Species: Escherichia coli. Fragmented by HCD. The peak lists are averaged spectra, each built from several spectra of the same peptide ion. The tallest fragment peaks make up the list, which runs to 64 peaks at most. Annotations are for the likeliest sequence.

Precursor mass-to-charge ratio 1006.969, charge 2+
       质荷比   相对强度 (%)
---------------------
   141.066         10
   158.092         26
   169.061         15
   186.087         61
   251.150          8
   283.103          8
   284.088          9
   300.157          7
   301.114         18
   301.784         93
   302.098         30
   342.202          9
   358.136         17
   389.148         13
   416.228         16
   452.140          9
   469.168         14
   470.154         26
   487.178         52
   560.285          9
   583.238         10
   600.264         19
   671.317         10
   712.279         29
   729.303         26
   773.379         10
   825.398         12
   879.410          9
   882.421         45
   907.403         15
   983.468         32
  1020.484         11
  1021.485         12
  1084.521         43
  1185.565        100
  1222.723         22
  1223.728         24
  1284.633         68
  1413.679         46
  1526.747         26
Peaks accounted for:
- y3+ +HIF, 416.228
- y5+ +GS, 560.285
- y7+ +HQ, 825.398
- y8+ +G, 882.421
- y9+ +T, 983.468
- y10+ +T, 1084.521
- y11+ +T, 1185.565
- y12+ +V, 1284.633
- y13+ +E, 1413.679
- y14+ +L, 1526.747
- b2+ +NA, 186.087
- b3+ +D, 301.114
- b4+ +G, 358.136
- b5+ +E, 487.178
- b6+ +L, 600.264
- b7+ +E, 729.303
- y6-NH3+, 671.317
- b2-NH3+, 169.061
- b3-H2O+, 283.103
- b3-NH3+, 284.088
- b5-H2O+, 469.168
- b5-NH3+, 470.154
- b6-NH3+, 583.238
- b7-NH3+, 712.279
- a2+, 158.092
- int. HI, 251.150
- int. GEL, 300.157
- int. DGE, 302.098
- int. LEV, 342.202
ID: NADGELEVTTTGHQGSHIF - 99%
Modified residues: none
Elemental formula: C85H129N25O32
Monoisotopic mass: 2011.9235 Da
Backbone bonds with an ion: 13 of 18
Source protein: Molybdopterin molybdenumtransferase (moeA, P12281)
Location: 356-374
Organism: Escherichia coli